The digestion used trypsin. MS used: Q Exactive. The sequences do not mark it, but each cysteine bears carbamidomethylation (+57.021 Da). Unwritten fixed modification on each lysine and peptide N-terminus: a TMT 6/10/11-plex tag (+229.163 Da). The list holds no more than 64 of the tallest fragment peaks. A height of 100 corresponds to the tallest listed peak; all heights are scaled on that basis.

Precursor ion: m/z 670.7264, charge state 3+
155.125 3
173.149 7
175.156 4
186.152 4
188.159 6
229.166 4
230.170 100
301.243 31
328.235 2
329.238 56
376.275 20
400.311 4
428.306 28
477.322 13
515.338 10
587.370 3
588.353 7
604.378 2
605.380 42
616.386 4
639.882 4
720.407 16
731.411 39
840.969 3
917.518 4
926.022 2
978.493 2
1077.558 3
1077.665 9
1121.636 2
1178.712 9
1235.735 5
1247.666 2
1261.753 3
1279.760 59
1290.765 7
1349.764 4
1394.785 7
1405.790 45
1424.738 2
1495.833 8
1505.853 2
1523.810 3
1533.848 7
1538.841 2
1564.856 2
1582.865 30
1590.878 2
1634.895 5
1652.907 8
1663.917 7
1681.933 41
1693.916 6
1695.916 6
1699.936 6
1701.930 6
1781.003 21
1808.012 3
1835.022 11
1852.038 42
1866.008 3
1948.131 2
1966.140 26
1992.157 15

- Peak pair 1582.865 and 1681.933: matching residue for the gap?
  That is a gap of 99.068, so it matches valine (V) (residue mass 99.068).

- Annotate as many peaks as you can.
  376.275 y1 +K
477.322 y2 +T
605.380 y3 +Q
720.407 y4 +D
1077.665 y5 +K
1178.712 y6 +T
1279.760 y7 +T
1394.785 y8 +D
1495.833 y9 +T
1582.865 y10 +S
1681.933 y11 +V
329.238 b1 +V
428.306 b2 +V
515.338 b3 +S
616.386 b4 +T
731.411 b5 +D
1290.765 b8 +TTK
1405.790 b9 +D
1533.848 b10 +Q
1634.895 b11 +T
587.370 y3-H2O
588.353 y3-NH3
1261.753 y7-H2O
1564.856 y10-H2O
1663.917 y11-H2O
301.243 a1
400.311 a2
1505.853 a10
230.170 intact tag

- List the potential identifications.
  VVSTDTTKDQTK
Confidence: firm, 99%

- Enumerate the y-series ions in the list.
  y1, y2, y3, y4, y5, y6, y7, y8, y9, y10 and y11.